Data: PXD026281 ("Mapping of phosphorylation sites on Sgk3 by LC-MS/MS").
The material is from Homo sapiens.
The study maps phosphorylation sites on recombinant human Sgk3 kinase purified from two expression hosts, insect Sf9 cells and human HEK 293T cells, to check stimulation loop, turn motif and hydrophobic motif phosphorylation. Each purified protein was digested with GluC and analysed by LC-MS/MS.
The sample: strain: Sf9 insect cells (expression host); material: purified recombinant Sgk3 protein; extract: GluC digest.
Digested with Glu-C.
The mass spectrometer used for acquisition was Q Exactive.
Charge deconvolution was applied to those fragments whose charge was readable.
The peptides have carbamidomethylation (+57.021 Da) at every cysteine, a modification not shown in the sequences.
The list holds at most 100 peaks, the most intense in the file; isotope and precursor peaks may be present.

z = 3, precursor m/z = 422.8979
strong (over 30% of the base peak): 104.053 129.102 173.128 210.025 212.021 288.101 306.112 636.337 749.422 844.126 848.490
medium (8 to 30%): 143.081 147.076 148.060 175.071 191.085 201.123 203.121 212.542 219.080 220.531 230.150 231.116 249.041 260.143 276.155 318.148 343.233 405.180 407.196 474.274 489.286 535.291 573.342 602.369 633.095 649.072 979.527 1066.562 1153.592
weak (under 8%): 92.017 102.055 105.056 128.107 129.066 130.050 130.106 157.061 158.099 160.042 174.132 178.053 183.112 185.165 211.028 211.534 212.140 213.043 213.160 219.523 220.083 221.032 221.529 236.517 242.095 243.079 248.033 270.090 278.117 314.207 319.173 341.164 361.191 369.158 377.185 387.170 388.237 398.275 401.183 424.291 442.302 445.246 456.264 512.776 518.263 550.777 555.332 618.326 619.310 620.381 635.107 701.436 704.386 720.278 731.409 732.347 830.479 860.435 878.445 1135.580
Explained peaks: 749.422: y6+, 848.490: y7+, 104.053: imm. M, 636.337: y5+, 288.101: internal SSM-H2O, 173.128: a2+, 306.112: internal SSM, 219.080: internal SM, 1153.592: y10+, 979.527: y8+, 191.085: internal SM-CO, 276.155: y2+, 535.291: y4+, 203.121: internal MV-CO, 201.123: b2+, 405.180: internal SSMV, 407.196: y3+, 175.071: internal SS, 1066.562: y9+, 474.274: internal LTKM, 148.060: y1+, 318.148: internal SMV, 230.150: internal TK, 260.143: internal KM, 343.233: internal LTK, 147.076: internal SS-CO, 231.116: internal MV, 489.286: internal TKMK, 185.165: internal VL-CO, 102.055: imm. E, 361.191: internal TKM, 1135.580: y10-H2O+, 388.237: internal KMK, 442.302: internal VLTK, 213.160: internal VL, 731.409: y6-H2O+, 518.263: b5+, 220.083: internal SM M+1, 130.050: y1-H2O+, 212.140: internal TK-H2O, 830.479: y7-H2O+, 157.061: internal SS-H2O, 183.112: b2-H2O+, 314.207: internal VLT, 105.056: imm. M M+1, 619.310: y5-NH3+, 445.246: internal MVLT, 174.132: a2+ M+1, 618.326: y5-H2O+, 401.183: b4-H2O+
Proposed peptide: ISSMVLTKMKE (0.98)
Share of listed intensity explained: 69%; Bond coverage: 10 of 10; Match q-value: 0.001; Precursor neutral mass: 1265.672 Da